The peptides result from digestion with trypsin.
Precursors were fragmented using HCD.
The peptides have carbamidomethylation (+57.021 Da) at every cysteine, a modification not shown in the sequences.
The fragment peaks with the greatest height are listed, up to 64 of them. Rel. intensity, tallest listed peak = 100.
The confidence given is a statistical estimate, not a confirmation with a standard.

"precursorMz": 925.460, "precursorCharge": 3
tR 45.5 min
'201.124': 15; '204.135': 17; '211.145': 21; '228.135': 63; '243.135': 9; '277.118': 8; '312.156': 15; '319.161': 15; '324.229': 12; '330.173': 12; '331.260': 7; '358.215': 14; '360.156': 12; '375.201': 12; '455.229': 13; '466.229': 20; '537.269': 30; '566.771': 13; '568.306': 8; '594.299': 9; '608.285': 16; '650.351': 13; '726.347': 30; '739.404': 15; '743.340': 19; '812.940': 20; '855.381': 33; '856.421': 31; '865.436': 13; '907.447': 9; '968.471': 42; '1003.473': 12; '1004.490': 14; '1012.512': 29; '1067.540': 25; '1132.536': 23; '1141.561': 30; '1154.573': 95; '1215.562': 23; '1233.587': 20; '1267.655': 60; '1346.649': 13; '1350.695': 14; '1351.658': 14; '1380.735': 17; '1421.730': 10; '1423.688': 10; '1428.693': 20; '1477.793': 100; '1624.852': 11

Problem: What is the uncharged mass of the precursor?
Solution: Using (m/z − 1.00728) × 3, the mass is 2773.358 Da.

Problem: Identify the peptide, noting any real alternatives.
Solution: IDNRDEIFETISSLEFNTIAFDGK (almost certain)

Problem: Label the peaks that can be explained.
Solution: a2+ 201.124; y2+ 204.135; y3+ 319.161; y4+ 466.229; y5+ 537.269; b9++ 566.771; b10-H2O++ 608.285; y6+ 650.351; b6+ 743.340; b7+ 856.421; y8+ 865.436; b8+ 1003.473; y9+ 1012.512; b9+ 1132.536; y10+ 1141.561; b10-H2O+ 1215.562; b10+ 1233.587; b11+ 1346.649; y13+ 1428.693; y15-H2O+ 1624.852